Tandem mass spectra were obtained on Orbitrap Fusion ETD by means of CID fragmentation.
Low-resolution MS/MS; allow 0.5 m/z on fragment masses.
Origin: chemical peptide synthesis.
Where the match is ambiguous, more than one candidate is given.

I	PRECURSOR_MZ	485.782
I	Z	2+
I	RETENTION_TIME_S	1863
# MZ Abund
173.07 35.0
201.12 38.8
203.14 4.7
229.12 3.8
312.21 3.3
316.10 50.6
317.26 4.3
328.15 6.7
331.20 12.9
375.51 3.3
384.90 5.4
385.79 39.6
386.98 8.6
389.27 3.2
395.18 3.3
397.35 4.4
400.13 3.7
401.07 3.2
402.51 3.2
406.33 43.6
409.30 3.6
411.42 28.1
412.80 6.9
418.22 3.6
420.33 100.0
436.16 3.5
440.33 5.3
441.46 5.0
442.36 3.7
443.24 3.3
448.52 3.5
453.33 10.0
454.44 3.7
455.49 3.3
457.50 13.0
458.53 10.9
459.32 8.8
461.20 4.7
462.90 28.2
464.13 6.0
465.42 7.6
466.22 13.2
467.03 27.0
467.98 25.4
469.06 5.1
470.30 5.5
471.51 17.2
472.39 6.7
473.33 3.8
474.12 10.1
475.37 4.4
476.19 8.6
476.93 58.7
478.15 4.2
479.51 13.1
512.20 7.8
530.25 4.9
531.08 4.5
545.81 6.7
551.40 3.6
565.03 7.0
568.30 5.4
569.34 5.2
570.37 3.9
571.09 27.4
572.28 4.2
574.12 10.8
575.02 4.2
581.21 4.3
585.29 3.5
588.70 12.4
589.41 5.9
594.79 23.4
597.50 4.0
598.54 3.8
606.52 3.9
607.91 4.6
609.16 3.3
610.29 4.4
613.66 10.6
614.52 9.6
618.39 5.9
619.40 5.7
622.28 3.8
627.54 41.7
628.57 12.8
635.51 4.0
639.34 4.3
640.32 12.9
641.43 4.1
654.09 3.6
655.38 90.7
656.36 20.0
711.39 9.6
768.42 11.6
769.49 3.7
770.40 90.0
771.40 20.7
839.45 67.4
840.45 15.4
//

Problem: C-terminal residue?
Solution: L/I, leucine or isoleucine.

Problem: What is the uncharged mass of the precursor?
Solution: 969.549 Da. Working: subtract the proton mass 1.00728 from the m/z, then multiply by 2.

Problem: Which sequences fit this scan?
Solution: SLDPVQKAL
Estimated confidence: very strong
Also possible: none

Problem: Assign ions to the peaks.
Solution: {"203.14": "y(2) +AL", "331.20": "y(3) +K", "655.38": "y(6) +PVQ", "770.40": "y(7) +D", "385.79": "y(7)²⁺", "201.12": "b(2) +SL", "316.10": "b(3) +D", "512.20": "b(5) +PV", "640.32": "b(6) +Q", "768.42": "b(7) +K", "839.45": "b(8) +A", "420.33": "b(8)²⁺", "395.18": "b(4)-H2O", "622.28": "b(6)-H2O", "173.07": "a(2)", "476.93": "parent-H2O²⁺", "641.43": "b(6) M+1", "656.36": "y(6) M+1", "769.49": "b(7) M+1", "771.40": "y(7) M+1", "840.45": "b(8) M+1"}

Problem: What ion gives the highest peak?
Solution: m/z 420.33 is labelled b(8)²⁺, which refers to the first 8 residues (SLDPVQKA), charge 2+.